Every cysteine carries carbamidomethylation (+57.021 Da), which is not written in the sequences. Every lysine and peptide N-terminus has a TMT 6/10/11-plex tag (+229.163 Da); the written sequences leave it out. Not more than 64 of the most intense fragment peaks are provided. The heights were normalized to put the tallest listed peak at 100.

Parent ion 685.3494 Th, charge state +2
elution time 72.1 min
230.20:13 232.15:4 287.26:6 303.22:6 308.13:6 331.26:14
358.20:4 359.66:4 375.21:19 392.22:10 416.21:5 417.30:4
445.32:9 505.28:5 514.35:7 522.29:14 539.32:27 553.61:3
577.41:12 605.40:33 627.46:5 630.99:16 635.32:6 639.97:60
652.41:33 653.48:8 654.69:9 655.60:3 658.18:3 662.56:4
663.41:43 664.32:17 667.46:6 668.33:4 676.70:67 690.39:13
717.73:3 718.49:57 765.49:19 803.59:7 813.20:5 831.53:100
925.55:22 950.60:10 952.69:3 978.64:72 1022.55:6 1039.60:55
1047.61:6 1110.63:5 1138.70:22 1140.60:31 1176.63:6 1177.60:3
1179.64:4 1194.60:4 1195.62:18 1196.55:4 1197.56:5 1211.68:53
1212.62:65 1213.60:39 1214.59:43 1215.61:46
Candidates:
1. TNCILFCGR [99%]
PTMs: only the fixed ones; Molecular formula: C55[13C]4H97N16[15N]O16S2; Calculated monoisotopic mass: 1368.6845 Da; Error: -0.2 ppm; Matched intensity: 55%; Backbone bonds with an ion: 8 of 8; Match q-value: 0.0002; Source protein: Serpin B8 (SERPINB8, P50452); Protein positions: 362-370; Protein's organism: Homo sapiens; Stretches of unproven order: none
Peak identities:
mz,ion
831.53,b5
978.64,b6
676.70,precursor-18(2+)
718.49,b4
1039.60,y8
652.41,y5
605.40,b3
539.32,y4
925.55,y7
1138.70,b7
765.49,y6
375.21,y3-17
1195.62,b8
522.29,y4-17
331.26,b1
690.39,a4
577.41,a3
950.60,a6
392.22,y3
445.32,b2
653.48,y5 13C
803.59,a5
303.22,a1
635.32,y5-17
1022.55,y8-17
1110.63,a7
232.15,y2
1196.55,b8 13C

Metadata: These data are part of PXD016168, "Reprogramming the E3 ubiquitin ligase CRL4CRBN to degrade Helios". Source species: Homo sapiens. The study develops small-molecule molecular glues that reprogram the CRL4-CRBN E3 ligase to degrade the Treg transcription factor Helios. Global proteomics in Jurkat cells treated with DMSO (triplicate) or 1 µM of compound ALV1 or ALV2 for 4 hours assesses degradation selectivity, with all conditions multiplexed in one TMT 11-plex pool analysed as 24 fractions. Sample conditions: run type: fraction series; strain: Jurkat; material: cells; health: T-cell acute lymphoblastic leukemia cell line; time: 4 hours; tmt channels: vehicle (DMSO) x3, ALV1 1 µM, ALV2 1 µM; fraction: 22. The sample was digested using trypsin. These are CID spectra acquired on Orbitrap Fusion Lumos. Expect fragment mass errors of up to 0.5 m/z.